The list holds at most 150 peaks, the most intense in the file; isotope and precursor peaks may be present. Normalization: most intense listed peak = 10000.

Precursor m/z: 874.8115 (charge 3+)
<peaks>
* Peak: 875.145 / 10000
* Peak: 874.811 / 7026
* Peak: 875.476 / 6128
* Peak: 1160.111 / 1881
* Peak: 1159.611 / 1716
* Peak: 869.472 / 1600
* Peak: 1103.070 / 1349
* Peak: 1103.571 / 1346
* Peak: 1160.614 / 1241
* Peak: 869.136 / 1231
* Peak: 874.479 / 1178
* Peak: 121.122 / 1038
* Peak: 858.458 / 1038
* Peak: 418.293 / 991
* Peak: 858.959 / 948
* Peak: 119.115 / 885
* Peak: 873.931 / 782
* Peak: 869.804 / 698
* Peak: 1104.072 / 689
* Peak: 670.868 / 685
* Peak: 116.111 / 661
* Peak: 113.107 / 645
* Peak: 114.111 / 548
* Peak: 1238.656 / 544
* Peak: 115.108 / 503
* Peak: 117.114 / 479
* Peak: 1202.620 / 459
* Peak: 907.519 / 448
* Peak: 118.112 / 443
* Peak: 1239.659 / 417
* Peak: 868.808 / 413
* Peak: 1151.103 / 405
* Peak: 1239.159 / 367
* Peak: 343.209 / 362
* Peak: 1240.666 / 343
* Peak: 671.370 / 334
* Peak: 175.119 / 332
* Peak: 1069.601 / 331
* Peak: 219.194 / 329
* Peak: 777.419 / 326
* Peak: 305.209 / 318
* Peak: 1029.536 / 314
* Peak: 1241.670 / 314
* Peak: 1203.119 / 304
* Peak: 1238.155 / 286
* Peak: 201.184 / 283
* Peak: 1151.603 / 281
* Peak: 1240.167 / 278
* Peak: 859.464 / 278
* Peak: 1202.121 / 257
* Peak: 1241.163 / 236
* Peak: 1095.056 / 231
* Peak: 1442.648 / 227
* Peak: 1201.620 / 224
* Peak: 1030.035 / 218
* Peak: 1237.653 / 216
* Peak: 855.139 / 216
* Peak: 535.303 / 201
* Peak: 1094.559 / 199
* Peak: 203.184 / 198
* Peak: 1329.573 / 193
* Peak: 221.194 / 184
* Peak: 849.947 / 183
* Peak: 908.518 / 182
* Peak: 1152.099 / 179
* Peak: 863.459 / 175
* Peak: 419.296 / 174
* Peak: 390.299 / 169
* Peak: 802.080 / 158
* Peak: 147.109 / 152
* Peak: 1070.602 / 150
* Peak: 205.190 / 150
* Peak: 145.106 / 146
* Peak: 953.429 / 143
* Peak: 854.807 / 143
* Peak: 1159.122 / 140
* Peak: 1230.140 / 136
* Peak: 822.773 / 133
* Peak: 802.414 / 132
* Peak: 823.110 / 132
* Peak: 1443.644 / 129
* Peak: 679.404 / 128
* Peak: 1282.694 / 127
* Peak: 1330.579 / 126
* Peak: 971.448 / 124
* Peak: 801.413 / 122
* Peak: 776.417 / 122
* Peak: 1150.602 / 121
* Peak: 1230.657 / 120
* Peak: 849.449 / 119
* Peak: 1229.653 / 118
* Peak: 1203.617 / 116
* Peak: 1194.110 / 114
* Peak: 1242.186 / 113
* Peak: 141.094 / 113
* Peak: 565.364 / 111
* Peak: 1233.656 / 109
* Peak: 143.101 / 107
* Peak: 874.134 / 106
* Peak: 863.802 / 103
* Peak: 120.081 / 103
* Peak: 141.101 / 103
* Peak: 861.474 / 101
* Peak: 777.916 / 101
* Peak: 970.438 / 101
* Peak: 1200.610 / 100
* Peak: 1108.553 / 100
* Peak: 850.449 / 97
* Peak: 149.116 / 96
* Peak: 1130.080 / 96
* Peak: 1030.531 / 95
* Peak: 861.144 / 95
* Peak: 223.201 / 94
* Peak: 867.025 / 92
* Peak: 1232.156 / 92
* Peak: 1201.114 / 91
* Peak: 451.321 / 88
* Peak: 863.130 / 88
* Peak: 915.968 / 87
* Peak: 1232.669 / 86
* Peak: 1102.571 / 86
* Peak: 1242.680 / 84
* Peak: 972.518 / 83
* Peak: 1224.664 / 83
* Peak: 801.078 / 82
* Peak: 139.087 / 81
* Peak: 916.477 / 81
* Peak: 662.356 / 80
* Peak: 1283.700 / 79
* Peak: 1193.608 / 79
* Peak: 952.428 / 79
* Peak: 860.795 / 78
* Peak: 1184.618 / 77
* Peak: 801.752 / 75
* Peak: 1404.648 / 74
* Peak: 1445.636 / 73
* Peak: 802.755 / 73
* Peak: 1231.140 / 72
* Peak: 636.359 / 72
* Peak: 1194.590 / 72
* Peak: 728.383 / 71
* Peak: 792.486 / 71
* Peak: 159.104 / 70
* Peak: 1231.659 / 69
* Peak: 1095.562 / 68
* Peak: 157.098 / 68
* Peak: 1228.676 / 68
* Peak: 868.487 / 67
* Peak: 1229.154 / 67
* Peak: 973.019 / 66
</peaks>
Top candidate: (itraq8)-IFNLDLFDRDGNK(itraq8)YGAR, probability 99%
Modifications: an iTRAQ 8-plex tag on the N-terminus and an iTRAQ 8-plex tag on K13 | Molecular formula: C104[13C]14H184N32[15N]2O33 | Share of listed intensity explained: 68% | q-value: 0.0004 | Protein's organism: Phaeodactylum tricornutum | Measured neutral mass: 2621.413 Da
Assigned peaks: 875.145 [p³⁺ M+1]; 874.811 [p³⁺]; 875.476 [p³⁺ M+2]; 869.472 [p-NH3³⁺ M+1]; 1103.070 [y16²⁺]; 1103.571 [y16²⁺ M+1]; 869.136 [p-NH3³⁺]; 121.122 [tag reporter]; 858.458 [y12²⁺]; 418.293 [b1]; 858.959 [y12²⁺ M+1]; 119.115 [tag reporter]; 869.804 [p-NH3³⁺ M+2]; 1104.072 [y16²⁺ M+2]; 670.868 [y9²⁺]; 116.111 [tag reporter]; 113.107 [tag reporter]; 114.111 [tag reporter]; 115.108 [tag reporter]; 117.114 [tag reporter]; 907.519 [b5]; 118.112 [tag reporter]; 868.808 [p-H2O³⁺]; 671.370 [y9²⁺ M+1]; 175.119 [y1]; 1069.601 [y7]; 777.419 [b10²⁺]; 1029.536 [y15²⁺]; 859.464 [y12²⁺ M+2]; 1095.056 [y16-NH3²⁺ M+1]; 1030.035 [y15²⁺ M+1]; 535.303 [y7²⁺]; 1094.559 [y16-NH3²⁺]; 849.947 [y12-NH3²⁺]; 908.518 [b5 M+1]; 419.296 [b1 M+1]; 390.299 [a1]; 1070.602 [y7 M+1]; 679.404 [b3]; 1282.694 [b8]; 849.449 [y12-H2O²⁺]; 565.364 [b2]; 777.916 [b10²⁺ M+1]; 850.449 [y12-NH3²⁺ M+1]; 1030.531 [y15²⁺ M+2]; 915.968 [y13²⁺]; 972.518 [y14²⁺]; 1224.664 [b16²⁺]; 916.477 [y13²⁺ M+1]; 662.356 [y9-NH3²⁺]; 1283.700 [b8 M+1]; 1184.618 [y8]; 728.383 [y10²⁺]; 792.486 [b4]; 1095.562 [y16-NH3²⁺ M+2]; 973.019 [y14²⁺ M+1]

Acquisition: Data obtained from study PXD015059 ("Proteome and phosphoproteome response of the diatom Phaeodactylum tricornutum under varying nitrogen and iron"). This sample is of Phaeodactylum tricornutum origin. Sample details: material: cells. Digested with trypsin. Acquired on LTQ Orbitrap Velos.